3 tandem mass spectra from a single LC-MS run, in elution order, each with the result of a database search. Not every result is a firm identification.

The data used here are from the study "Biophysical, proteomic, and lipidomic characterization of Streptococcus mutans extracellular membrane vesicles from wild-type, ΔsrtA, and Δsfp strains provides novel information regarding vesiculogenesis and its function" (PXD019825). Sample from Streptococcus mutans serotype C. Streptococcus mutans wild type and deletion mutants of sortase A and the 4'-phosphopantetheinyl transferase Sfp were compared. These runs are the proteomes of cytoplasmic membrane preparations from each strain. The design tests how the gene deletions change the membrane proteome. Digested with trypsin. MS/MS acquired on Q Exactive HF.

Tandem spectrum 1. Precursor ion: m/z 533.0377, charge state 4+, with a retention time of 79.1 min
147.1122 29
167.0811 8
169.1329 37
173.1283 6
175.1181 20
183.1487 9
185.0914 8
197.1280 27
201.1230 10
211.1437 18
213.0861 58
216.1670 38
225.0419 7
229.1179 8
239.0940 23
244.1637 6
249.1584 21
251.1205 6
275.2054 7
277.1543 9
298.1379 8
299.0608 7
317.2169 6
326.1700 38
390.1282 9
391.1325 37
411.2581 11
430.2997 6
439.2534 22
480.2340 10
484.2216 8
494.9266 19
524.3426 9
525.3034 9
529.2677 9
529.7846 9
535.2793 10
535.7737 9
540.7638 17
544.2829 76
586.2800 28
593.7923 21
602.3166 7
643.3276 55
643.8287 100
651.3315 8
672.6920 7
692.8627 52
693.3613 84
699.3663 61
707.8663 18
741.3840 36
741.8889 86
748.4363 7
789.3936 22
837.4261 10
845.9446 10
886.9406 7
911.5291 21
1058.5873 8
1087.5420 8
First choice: IPDIIYIVDPHKEQIAVK plus a calcium ion in place of two protons (+37.947 Da), site not determined - 90%
Taxon: Streptococcus mutans
Precursor neutral mass: 2128.122 Da
Matched peaks:
ion	m/z
y1	147.1122
y3	317.2169
y4	430.2997
y9	1087.5420
y9^2+	544.2829
y11^2+	651.3315
y12^2+	707.8663
y13^2+	789.3936
y14^2+	845.9446
y17^3+	672.6920
b2	211.1437
b3	326.1700
b4	439.2534
y9-H2O^2+	535.2793
y9-NH3^2+	535.7737
y12-NH3^2+	699.3663
y14-NH3^2+	837.4261
a2	183.1487
a4	411.2581
internal-PDIIY	602.3166

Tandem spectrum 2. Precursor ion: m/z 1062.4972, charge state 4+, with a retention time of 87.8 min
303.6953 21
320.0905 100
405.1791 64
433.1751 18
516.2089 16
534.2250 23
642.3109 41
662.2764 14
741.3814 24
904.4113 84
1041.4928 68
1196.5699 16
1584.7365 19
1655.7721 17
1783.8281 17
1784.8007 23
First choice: DM(+15.99)GLTQPILGPDGFNDEKYVEGAGAAN(+0.98)TNNVHYVSGYSTK - 40%; or DM(+15.99)GLTQPILGPDGFNDEKYVEGAGAANTN(+0.98)NVHYVSGYSTK - 25%; or DM(+15.99)GLTQPILGPDGFNDEKYVEGAGAANTNN(+0.98)VHYVSGYSTK - 15%
The fragments leave the site open.
Taxon: Streptococcus mutans
Precursor neutral mass: 4245.960 Da
Matched peaks (top candidate):
ion	m/z
y6	642.3109
y7	741.3814
y9	1041.4928
y14	1584.7365
y15	1655.7721
y17	1783.8281
b3	320.0905
b4	433.1751
b5	534.2250
b6	662.2764
b5-H2O	516.2089
a4	405.1791

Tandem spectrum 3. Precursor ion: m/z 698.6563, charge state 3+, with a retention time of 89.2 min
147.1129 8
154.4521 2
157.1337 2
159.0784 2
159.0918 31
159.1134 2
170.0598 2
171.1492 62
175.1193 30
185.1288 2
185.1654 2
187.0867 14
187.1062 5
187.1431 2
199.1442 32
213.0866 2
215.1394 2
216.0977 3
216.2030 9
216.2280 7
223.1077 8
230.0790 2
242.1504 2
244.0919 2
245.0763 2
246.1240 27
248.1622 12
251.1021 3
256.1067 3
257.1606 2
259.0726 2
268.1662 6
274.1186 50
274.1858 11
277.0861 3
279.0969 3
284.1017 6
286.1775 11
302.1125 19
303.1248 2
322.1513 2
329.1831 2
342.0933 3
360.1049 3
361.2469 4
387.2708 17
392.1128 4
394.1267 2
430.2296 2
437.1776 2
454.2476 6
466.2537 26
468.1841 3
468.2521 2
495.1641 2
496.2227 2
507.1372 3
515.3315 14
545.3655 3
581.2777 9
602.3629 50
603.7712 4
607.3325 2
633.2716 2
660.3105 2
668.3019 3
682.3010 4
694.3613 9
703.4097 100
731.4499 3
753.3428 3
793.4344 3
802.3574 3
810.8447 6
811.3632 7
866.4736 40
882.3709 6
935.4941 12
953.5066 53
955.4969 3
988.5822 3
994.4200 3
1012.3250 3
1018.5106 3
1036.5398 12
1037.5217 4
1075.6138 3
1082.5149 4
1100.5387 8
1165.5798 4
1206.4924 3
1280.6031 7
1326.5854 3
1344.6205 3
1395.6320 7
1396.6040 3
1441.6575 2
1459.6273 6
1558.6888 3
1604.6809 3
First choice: VVSWYDN(+0.98)EM(+15.99)SYTSQLVR - 90%; or VVSWYDNEM(+15.99)SYTSQLVR as its M+1 isotope - 5%
The extra dalton could be deamidation or an isotope peak.
Molecular formula: C92H136N22O32S
Matched intensity: 72%
Cleavages seen: 13 of 16
Taxon: Streptococcus mutans
Precursor neutral mass: 2092.947 Da
Matched peaks (top candidate):
ion	m/z
y1	175.1193
y2	274.1858
y3	387.2708
y4	515.3315
y5	602.3629
y6	703.4097
y7	866.4736
y8	953.5066
y9	1100.5387
y11	1344.6205
y12	1459.6273
b2	199.1442
b3	286.1775
b8	994.4200
y2-NH3	257.1606
y8-H2O	935.4941
y8-H2O^2+	468.2521
y9-CH4SO	1036.5398
y10-CH4SO	1165.5798
y11-H2O	1326.5854
y12-CH4SO	1395.6320
y13-H2O	1604.6809
b3-H2O	268.1662
b4-H2O	454.2476
a2	171.1492
internal-VS-CO	159.1134
internal-VS	187.1062
internal-SQ	216.0977
internal-SY-CO	223.1077
internal-QL	242.1504
internal-N(+0.98)E	245.0763
internal-SW-CO	246.1240
internal-SY	251.1021
internal-SW-H2O	256.1067
internal-EM(+15.99)-H2O	259.0726
internal-SW	274.1186
internal-EM(+15.99)	277.0861
internal-YD	279.0969
internal-SQL	329.1831
internal-DN(+0.98)E-H2O	342.0933
internal-DN(+0.98)E	360.1049
internal-N(+0.98)EM(+15.99)	392.1128
internal-YDN(+0.98)	394.1267
internal-TSQL	430.2296
internal-DN(+0.98)EM(+15.99)	507.1372
immonium W	159.0918